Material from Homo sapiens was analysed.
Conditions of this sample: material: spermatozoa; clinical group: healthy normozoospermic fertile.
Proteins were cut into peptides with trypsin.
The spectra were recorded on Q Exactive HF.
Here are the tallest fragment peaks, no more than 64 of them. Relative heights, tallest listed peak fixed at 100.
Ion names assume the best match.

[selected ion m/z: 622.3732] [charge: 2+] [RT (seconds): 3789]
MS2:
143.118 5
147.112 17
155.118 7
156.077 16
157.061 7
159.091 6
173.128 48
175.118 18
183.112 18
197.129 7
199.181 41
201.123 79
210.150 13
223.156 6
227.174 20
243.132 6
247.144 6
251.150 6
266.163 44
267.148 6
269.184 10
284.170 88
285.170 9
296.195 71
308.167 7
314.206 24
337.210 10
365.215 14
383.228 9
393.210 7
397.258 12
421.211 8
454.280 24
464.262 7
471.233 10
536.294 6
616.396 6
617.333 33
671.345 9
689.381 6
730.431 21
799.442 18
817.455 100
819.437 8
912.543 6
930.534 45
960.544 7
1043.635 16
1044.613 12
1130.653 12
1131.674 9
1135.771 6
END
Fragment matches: 147.11: y1 +K, 284.17: y2 +H, 397.26: y3 +I, 454.28: y4 +G, 617.33: y5 +Y, 730.43: y6 +L, 817.46: y7 +S, 930.53: y8 +L, 1043.64: y9 +L, 1130.65: y10 +S, 201.12: b2 +LS, 314.21: b3 +L, 267.15: y2-NH3, 799.44: y7-H2O, 912.54: y8-H2O, 183.11: b2-H2O, 296.20: b3-H2O, 173.13: a2, 199.18: int(LL-CO), 223.16: int(IH-CO), 227.17: int(LL), 251.15: int(IH), 471.23: int(YGIH)
Candidate sequences: {"LSLLSLYGIHK": "99%"}
Molecular formula: C59H98N14O15; Error: -1.4 ppm; Intensity explained: 72%; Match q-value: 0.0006; Species: Homo sapiens